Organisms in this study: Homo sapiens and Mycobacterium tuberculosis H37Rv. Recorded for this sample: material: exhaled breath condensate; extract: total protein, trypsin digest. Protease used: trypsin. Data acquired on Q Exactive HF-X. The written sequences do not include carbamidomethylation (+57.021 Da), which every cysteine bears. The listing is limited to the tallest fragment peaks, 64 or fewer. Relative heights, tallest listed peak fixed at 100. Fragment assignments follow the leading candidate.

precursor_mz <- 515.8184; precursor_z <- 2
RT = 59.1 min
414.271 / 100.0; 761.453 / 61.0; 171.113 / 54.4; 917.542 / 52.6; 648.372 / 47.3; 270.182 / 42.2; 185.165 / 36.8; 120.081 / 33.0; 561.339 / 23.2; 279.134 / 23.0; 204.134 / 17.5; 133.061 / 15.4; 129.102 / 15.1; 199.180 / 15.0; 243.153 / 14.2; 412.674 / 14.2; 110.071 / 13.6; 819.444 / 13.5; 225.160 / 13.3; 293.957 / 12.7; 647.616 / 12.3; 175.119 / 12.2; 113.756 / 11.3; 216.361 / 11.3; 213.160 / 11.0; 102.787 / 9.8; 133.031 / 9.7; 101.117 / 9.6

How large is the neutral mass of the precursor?
(m/z − 1.00728) × 2 = 1029.622 Da.

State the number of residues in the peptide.
The peptide is 10 residues long.

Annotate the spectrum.
y2+ 204.134, y4+ 414.271, y5+ 561.339, y6+ 648.372, y7+ 761.453, y9+ 917.542, b2+ 171.113, b3+ 270.182, y1-H2O+ 129.102, internal VL-CO 185.165, internal VL 213.160, immonium F 120.081

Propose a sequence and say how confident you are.
IGVLSFPLGK (confidence 0.99)

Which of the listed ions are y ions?
y2, y4, y5, y6, y7 and y9.

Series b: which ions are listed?
b2 and b3.

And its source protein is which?
Elongation factor G-like protein (Rv0120c, P9WNM9, Mycobacterium tuberculosis), residues 374 to 383.

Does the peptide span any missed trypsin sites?
Zero missed sites.